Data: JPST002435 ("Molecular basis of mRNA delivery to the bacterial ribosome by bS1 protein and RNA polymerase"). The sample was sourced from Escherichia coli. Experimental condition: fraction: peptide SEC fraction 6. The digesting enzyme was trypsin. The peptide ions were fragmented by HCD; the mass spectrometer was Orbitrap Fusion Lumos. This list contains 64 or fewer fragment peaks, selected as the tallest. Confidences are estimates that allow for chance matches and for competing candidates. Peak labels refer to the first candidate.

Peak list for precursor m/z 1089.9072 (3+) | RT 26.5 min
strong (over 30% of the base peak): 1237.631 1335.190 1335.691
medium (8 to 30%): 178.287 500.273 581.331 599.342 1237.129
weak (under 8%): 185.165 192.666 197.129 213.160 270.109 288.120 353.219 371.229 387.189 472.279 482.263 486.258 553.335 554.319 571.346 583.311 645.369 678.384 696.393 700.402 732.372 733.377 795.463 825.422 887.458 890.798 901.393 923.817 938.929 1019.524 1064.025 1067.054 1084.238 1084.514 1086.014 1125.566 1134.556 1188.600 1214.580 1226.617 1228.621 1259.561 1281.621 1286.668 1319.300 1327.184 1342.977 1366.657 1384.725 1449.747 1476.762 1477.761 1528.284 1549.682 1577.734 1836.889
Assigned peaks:
mz,ion
645.369,y6
1125.566,y10
1226.617,y11 +T
1476.762,y13 +HI
1067.054,y20²⁺
1188.600,y23²⁺ +GGE
1237.129,y24²⁺ +P
1286.668,y25²⁺ +V
1335.190,y26²⁺ +P
1384.725,y27²⁺ +V
1528.284,y30²⁺ +GTE
213.160,b2 +VI
371.229,b4 +GT
500.273,b5 +E
599.342,b6 +V
696.393,b7 +P
795.463,b8 +V
887.458,y16-NH3²⁺
1228.621,y24-NH3²⁺
353.219,b4-H2O
482.263,b5-H2O
581.331,b6-H2O
678.384,b7-H2O
185.165,a2
472.279,a5
571.346,a6
1084.238,p-NH3³⁺
270.109,internal-GTE-H2O
288.120,internal-GTE
387.189,internal-GTEV
1237.631,y24²⁺ iso1
1335.691,y26²⁺ iso1
1477.761,y13 iso1
Putative peptide: VIGTEVPVPGGEASAIQSVHITHVEDAANTLR (high)
Monoisotopic mass: 3266.6895 Da
Precursor error: +3.1 ppm
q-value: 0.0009
Source protein: D-tagatose-1,6-bisphosphate aldolase subunit GatZ (gatZ, Q8X7H4)
Protein positions: 167-198
Precursor neutral mass: 3266.700 Da
Peptide ends: one end was not made by the enzyme
Order not shown by the fragments: V1-I2, G3-T4, G10-E12, A13-V19, H20-I21, H23-D26, A27-R32